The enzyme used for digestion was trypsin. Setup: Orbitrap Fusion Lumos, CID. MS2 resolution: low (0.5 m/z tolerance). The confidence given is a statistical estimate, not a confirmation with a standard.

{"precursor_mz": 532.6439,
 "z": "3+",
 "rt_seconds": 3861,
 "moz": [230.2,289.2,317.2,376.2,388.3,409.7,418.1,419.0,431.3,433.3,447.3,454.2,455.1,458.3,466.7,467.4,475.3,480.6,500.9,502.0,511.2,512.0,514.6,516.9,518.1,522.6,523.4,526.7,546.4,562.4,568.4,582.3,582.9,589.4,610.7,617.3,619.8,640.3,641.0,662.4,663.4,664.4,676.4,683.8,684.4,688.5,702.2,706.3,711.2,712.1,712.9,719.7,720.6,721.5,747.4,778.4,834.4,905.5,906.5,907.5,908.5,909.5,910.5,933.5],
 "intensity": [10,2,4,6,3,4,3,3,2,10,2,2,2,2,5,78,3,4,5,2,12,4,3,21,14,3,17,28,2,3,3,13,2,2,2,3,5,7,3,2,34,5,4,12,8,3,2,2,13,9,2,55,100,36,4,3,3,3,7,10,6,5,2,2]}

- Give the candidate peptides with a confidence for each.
  [+229.1629]-SGSK[+229.1629]DTEGK[+229.1629] (near certain)

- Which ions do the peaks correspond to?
  - 376.2: y1+
- 433.3: y2+
- 562.4: y3+
- 663.4: y4+
- 778.4: y5+
- 568.4: y6++
- 640.3: y8++
- 317.2: b1+
- 409.7: b4++
- 933.5: b5+
- 467.4: b5++
- 582.3: b7++
- 289.2: a1+
- 526.7: parent-H2O+++
- 664.4: y4+ isotope